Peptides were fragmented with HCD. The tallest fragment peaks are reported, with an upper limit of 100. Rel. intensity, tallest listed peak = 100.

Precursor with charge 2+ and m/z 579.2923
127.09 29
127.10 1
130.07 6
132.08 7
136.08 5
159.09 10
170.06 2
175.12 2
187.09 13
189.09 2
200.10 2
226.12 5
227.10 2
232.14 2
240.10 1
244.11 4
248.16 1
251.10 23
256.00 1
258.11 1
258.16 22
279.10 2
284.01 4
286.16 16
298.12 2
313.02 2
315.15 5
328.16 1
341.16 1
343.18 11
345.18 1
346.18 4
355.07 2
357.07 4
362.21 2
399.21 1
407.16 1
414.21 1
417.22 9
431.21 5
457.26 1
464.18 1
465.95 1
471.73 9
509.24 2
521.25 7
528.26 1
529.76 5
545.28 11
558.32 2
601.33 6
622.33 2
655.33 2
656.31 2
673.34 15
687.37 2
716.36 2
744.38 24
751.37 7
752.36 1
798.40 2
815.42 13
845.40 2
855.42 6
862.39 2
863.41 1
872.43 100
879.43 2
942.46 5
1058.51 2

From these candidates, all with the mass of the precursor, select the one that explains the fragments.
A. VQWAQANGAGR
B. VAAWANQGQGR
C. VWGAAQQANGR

C

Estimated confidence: near certain
Ion assignments:
872.43	y9
744.38	y7
258.16	a2
286.16	b2
673.34	y6
815.42	y8
343.18	b3
545.28	y5
159.09	W immonium
417.22	y4
521.25	y10-NH3++
855.42	y9-NH3
529.76	y10++
315.15	int WGA
346.18	y3
244.11	int WG
232.14	y2
175.12	y1
656.31	y6-NH3
200.10	int AQ
1058.51	y10
414.21	b4
528.26	y5-NH3
328.16	int AQQ
399.21	y4-H2O